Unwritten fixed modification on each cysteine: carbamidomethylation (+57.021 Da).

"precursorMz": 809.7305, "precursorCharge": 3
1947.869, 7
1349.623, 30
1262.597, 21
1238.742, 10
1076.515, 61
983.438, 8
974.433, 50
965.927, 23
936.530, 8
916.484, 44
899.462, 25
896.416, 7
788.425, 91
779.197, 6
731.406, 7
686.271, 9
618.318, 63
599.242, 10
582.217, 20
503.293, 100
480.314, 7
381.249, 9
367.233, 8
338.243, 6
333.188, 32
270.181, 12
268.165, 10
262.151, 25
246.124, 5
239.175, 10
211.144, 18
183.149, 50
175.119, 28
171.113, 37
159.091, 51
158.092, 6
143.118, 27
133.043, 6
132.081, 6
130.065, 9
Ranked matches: {"GLVPLPGSNNESWCQGLDGLASR": "99%"}
PTMs: only the fixed ones | Matched intensity: 88% | Species: Cajanus cajan | Measured neutral mass: 2426.170 Da | Order not fixed by the main ion series: G1-L2, P6-E11, G19-L20
Peaks accounted for: 175.12 -> y1, 262.15 -> y2, 333.19 -> y3, 503.29 -> y5, 618.32 -> y6, 731.41 -> y7, 788.43 -> y8, 916.48 -> y9, 1076.52 -> y10, 1262.60 -> y11, 1349.62 -> y12, 1947.87 -> y18, 974.43 -> y18^2, 171.11 -> b2, 270.18 -> b3, 367.23 -> b4, 480.31 -> b5, 158.09 -> y1-NH3, 899.46 -> y9-NH3, 965.93 -> y18-NH3^2, 143.12 -> a2, 183.15 -> int. PL-CO, 211.14 -> int. PL, 268.17 -> int. LPG, 599.24 -> int. PGSNNE, 133.04 -> Imm-C(cam), 159.09 -> Imm-W

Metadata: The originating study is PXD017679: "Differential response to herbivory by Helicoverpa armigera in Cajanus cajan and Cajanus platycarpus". The analysed material came from Cajanus cajan. The protease here was trypsin. The instrument in this experiment was Q Exactive HF.